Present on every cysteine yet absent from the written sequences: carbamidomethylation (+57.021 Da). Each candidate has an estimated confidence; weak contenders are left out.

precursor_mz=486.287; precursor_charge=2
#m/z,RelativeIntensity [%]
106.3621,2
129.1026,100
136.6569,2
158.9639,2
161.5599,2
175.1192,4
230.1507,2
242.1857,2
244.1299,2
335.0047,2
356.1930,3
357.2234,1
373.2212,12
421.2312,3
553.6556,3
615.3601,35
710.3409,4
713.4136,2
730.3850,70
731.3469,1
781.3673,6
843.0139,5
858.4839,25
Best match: LKDKNPTR
Certainty: very high
Modified residues: none
Molecular formula: C41H74N14O13
Monoisotopic mass: 970.5560 Da
Bond coverage: 6 of 7
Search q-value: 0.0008
Measured neutral mass: 970.559 Da
Fragment assignments: 175.1192 y1; 373.2212 y3; 244.1299 y4++; 615.3601 y5; 730.3850 y6; 858.4839 y7; 242.1857 b2; 356.1930 y3-NH3; 421.2312 y7-NH3++

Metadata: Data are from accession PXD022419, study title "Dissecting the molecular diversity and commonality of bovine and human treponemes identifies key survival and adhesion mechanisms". The proteins underwent trypsin digestion. The experiment used Q Exactive as its mass spectrometer.